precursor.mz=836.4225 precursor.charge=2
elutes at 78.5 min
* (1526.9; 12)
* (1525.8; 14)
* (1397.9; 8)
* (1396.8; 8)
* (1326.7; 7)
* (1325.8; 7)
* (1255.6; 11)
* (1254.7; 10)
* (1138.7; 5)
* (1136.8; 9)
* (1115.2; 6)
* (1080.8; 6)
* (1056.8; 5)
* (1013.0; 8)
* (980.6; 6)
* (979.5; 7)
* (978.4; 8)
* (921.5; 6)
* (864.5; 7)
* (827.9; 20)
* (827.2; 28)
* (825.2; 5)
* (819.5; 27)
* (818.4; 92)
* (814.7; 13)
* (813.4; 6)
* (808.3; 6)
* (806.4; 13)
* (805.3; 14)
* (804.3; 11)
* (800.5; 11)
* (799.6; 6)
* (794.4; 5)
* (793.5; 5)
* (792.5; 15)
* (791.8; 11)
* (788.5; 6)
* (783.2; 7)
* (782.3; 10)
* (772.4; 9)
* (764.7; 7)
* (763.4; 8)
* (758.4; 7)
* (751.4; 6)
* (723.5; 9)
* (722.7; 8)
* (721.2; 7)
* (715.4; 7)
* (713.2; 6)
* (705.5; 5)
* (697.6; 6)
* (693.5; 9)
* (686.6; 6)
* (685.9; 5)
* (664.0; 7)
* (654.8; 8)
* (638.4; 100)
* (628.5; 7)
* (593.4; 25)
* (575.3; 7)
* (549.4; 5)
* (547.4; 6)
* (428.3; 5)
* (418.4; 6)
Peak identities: {"y6": 693.5, "y8 +LN[+0.9840]": 921.5, "y10^2+ +YT": 593.4, "b7": 751.4, "b8 +L": 864.5, "b11 +N[+0.9840]FE": 1255.6, "b12 +A": 1326.7, "b13 +A": 1397.9, "b14 +Q": 1525.8, "b14^2+": 763.4, "a7": 723.5, "b14 M+1": 1526.9}
Call: AATSRYTLN[+0.9840]FEAAQK 75%; else AATSRYTLNFEAAQ[+0.9840]K 20%
The fragments leave the site open.
Protein's organism: Homo sapiens
Precursor neutral mass: 1670.830 Da

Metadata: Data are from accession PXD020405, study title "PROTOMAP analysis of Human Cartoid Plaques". The biological material was derived from Homo sapiens. Experimental condition: material: carotid atherosclerotic plaque tissue; clinical group: carotid atherosclerosis; method: SDS-PAGE in-gel tryptic digest, label-free LC-MS/MS; fraction: gel band 8. Digestion protease: trypsin. Peptides were fragmented with CID. Fragments were measured at unit resolution, so match them within 0.5 m/z.